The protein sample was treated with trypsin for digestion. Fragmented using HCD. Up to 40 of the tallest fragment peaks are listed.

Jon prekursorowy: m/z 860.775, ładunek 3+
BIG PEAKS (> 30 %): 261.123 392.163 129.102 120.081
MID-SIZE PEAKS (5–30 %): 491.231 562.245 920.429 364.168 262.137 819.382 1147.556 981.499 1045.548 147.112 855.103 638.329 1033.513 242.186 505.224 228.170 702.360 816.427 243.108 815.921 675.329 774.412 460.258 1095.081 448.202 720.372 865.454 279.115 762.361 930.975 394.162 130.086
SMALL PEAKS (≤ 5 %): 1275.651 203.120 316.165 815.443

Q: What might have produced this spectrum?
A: {"(ac)-AFMVKTMVGGQLKNLTGSLGGGEDK": 0.99}

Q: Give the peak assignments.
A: 261.123 (b2), 392.163 (b3), 129.102 (y1-H2O), 120.081 (immonium F), 491.231 (b4), 562.245 (y6), 920.429 (y10), 364.168 (a3), 262.137 (y2), 819.382 (y9), 1147.556 (y12), 981.499 (y20++), 1045.548 (y21++), 147.112 (y1), 855.103 (p-NH3+++), 638.329 (y13++), 1033.513 (y11), 242.186 (int(LK)), 505.224 (y5), 228.170 (int(VK)), 702.360 (b6-H2O), 816.427 (y17++ isotope), 243.108 (int(GGQ)), 815.921 (y17++), 675.329 (y7), 774.412 (b14++), 460.258 (int(MVKT)), 1095.081 (y22++), 448.202 (y4), 720.372 (b6), 865.454 (y18++), 279.115 (int(FM)), 762.361 (y8), 930.975 (y19++), 130.086 (y1-NH3), 1275.651 (y13)

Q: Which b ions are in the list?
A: b2, b3, b4, b6 and b14.

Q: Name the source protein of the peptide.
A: Complexin-3 (CPLX3, Q8WVH0), residues 2 to 26.